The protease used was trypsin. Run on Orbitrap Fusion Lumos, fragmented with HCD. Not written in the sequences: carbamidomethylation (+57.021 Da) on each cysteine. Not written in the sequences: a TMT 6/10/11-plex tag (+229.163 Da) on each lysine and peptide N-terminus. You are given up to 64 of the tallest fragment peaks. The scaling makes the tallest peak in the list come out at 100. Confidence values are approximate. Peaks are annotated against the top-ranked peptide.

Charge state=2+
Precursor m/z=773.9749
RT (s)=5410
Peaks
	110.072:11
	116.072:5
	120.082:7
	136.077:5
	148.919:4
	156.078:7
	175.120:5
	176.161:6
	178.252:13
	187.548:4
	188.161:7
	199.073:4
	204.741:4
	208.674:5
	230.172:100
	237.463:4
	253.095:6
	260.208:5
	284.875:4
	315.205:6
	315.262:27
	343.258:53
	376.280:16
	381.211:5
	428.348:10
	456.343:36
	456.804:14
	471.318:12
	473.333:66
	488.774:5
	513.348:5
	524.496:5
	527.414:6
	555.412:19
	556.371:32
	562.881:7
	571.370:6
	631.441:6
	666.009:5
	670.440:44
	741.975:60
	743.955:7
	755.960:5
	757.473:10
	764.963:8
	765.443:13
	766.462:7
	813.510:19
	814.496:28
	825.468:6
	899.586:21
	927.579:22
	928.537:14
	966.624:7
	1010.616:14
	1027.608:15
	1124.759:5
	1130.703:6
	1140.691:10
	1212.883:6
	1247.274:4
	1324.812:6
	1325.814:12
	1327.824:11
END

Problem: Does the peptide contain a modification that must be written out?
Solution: Yes. Present: oxidation on M8.

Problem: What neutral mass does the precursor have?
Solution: 1545.935 Da, where the mass equals 2 times (m/z − 1.00728).

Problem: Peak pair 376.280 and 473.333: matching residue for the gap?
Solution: Spacing 97.053 -> proline (P), residue mass 97.053.

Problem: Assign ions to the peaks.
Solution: {"y1 +K": 376.280, "y2 +P": 473.333, "b1 +L": 343.258, "b2 +I": 456.343, "b3 +V": 555.412, "b4 +D": 670.440, "b5 +S": 757.473, "b6 +G": 814.496, "b7 +I": 927.579, "y3-CH4SO": 556.371, "y6-CH4SO": 813.510, "y7-CH4SO": 928.537, "y8-CH4SO": 1027.608, "y9-CH4SO": 1140.691, "b8-CH4SO": 1010.616, "a1": 315.262, "a2": 428.348, "a3": 527.414, "a7": 899.586, "prec-CH4SO 2+": 741.975, "prec-H2O 2+": 764.963, "tag ion": 230.172}

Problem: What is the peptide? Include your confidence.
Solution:
- LIVDSGIM[+15.9949]PK, probability 0.99

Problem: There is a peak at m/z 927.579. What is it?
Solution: The signal at m/z 927.579 corresponds to b7, namely the first 7 residues (LIVDSGI), charge 1+.